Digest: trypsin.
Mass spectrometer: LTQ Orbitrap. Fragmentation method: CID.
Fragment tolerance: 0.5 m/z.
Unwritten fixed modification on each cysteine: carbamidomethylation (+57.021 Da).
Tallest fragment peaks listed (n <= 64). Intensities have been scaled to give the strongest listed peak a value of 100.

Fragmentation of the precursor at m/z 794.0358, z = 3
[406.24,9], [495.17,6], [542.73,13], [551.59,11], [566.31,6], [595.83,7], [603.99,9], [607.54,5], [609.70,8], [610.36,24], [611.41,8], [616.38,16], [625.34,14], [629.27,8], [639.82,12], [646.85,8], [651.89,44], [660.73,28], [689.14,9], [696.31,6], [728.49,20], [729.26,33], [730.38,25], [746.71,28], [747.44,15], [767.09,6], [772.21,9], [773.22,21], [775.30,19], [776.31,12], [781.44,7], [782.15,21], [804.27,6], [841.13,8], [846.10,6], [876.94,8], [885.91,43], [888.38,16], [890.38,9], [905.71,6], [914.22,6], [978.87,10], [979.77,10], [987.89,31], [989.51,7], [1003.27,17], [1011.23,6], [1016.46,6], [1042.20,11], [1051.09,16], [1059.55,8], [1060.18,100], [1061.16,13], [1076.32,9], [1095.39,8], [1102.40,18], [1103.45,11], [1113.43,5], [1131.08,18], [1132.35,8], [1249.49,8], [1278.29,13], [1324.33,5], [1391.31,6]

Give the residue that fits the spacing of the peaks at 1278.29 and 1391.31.
Delta = 113.02; match: leucine or isoleucine (L/I) (residue mass 113.08).

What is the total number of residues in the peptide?
22 residues.

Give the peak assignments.
1060.18 → y10
651.89 → b12-H2O^2+
885.91 → b16^2+
987.89 → b18^2+
746.71 → b14^2+
660.73 → b12^2+
610.36 → y6
773.22 → y7
1102.40 → b10
1003.27 → y9
888.38 → y8
616.38 → b11-H2O^2+
1051.09 → b20-H2O^2+
625.34 → b11^2+
1061.16 → y10 isotope
1278.29 → y12
639.82 → y12^2+
551.59 → b10^2+
1042.20 → y10-H2O
978.87 → b18-H2O^2+
890.38 → b8
689.14 → b13^2+
406.24 → y4
876.94 → b16-H2O^2+
1249.49 → b11
611.41 → y6 isotope
989.51 → b9
696.31 → y13^2+
566.31 → y11^2+
804.27 → b15^2+
914.22 → b17^2+
495.17 → b9^2+
1016.46 → b19^2+
1391.31 → y13

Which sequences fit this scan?
YRQNGTGLVIFAGDDYGM[+15.9949]GSSR
Conf.: confident, 99%